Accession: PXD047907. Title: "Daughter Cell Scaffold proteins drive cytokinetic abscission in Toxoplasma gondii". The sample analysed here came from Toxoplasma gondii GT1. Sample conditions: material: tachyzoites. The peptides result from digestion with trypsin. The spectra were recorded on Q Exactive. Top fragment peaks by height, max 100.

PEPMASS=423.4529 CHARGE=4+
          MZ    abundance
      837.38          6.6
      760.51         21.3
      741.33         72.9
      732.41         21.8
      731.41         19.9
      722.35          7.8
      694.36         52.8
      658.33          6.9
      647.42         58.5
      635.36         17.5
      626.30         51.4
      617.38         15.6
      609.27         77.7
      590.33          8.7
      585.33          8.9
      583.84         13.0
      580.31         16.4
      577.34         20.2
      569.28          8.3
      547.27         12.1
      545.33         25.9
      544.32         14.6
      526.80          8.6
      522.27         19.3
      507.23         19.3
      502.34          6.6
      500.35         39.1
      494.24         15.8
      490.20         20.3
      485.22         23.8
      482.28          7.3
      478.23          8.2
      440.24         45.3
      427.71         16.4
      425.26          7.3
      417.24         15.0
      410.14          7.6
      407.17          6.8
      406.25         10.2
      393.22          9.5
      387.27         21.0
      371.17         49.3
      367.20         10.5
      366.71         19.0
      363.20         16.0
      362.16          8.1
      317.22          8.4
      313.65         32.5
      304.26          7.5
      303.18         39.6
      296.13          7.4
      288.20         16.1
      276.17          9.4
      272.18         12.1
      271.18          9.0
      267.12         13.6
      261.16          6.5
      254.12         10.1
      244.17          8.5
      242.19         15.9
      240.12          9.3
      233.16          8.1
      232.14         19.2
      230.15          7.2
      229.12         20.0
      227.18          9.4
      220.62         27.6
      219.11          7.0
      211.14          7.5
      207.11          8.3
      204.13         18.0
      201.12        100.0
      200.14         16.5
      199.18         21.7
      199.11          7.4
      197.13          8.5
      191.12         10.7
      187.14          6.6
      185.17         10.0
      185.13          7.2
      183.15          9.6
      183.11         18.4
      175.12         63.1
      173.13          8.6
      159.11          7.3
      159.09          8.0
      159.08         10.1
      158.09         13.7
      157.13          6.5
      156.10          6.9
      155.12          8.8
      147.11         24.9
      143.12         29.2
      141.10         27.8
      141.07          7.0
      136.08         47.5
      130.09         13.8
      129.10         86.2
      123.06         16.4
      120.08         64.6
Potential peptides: {"KAYMDIDIDGEHAGR": "high"}
PTMs: none; Mass error: +2.6 ppm; Bonds covered: 13 of 14; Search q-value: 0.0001; Source protein: Peptidyl-prolyl cis-trans isomerase (TGGT1_221210, A0A125YG57); Residues: 24-38; Organism: Toxoplasma gondii
Fragment assignments: 136.08 = imm(Y); 158.09 = y1-17; 175.12 = y1; 183.11 = b2-17; 200.14 = b2; 220.62 = y4^2; 232.14 = y2; 296.13 = b5-18^2; 303.18 = y3; 313.65 = y6^2; 362.16 = y7-18^2; 363.20 = b3; 371.17 = y7^2; 410.14 = int(YMD); 427.71 = y8^2; 440.24 = y4; 485.22 = y9^2; 494.24 = b4; 569.28 = y5; 609.27 = b5; 626.30 = y6; 694.36 = a6; 722.35 = b6; 741.33 = y7; 837.38 = b7